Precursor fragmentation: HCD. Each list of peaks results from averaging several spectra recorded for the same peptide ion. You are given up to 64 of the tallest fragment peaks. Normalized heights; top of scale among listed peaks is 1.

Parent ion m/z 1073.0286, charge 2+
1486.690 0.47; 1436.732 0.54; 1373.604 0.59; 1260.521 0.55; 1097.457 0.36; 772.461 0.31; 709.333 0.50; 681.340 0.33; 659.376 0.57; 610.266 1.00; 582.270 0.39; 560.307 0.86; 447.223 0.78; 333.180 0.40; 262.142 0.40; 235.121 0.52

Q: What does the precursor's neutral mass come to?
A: Multiplying (m/z − 1.00728) by 2 gives a neutral mass of 2144.043 Da.

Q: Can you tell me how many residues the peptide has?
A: Length: 19 residues.

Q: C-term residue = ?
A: Residue: lysine (K).

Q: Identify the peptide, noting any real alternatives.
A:
- E(pyro)YTPHVDTGDYIIVLNADK (99%)

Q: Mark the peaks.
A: y2+ +DK at 262.142 | y3+ +A at 333.180 | y4+ +N at 447.223 | y5+ +L at 560.307 | y6+ +V at 659.376 | y7+ +I at 772.461 | y13+ at 1436.732 | b5+ at 610.266 | b6+ +V at 709.333 | b10+ at 1097.457 | b11+ +Y at 1260.521 | b12+ +I at 1373.604 | b13+ +I at 1486.690 | a5+ at 582.270 | a6+ at 681.340 | internal PH at 235.121

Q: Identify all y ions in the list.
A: y2, y3, y4, y5, y6, y7 and y13.

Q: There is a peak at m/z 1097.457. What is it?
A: mz=1097.457; ion=b10+; description=the first 10 residues (EYTPHVDTGD), charge 1+